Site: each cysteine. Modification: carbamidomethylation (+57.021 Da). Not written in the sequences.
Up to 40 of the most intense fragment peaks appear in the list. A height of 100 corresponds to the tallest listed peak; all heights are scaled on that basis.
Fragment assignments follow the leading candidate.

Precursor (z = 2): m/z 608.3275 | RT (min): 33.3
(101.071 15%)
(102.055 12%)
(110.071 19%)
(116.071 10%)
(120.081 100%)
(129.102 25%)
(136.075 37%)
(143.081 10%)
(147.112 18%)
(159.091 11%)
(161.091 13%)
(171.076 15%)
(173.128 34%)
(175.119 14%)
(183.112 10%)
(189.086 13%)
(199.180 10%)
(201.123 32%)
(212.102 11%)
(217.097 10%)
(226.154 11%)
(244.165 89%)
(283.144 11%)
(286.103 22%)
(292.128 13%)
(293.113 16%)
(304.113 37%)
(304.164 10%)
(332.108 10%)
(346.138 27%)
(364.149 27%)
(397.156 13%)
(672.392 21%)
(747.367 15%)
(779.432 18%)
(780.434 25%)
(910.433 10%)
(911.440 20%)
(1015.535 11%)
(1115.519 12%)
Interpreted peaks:
- 147.112: y1
- 244.165: y2
- 672.392: y6
- 1015.535: y9
- 201.123: b2
- 129.102: y1-H2O
- 226.154: y2-H2O
- 183.112: b2-H2O
- 173.128: a2
- 332.108: int. SED
- 102.055: immonium E
Leading candidate: LSEDVSLLDPK 0.90
PTMs: none; Elemental formula: C53H90N12O20; Calculated monoisotopic mass: 1214.6394 Da; Precursor error: +0.8 ppm; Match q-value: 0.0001; Neutral mass: 1214.640 Da

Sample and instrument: Origin (species): Arabidopsis thaliana. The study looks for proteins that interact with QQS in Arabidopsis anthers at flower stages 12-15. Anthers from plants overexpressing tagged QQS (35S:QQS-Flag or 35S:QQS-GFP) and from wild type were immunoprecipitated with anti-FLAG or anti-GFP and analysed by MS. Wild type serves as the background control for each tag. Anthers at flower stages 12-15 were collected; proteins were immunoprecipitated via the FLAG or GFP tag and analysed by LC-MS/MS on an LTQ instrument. Recorded for this sample: material: anthers; time: flower stage 12-15; genotype: wild type; extract: anti-FLAG immunoprecipitation. The peptides result from digestion with trypsin. Setup: LTQ, HCD.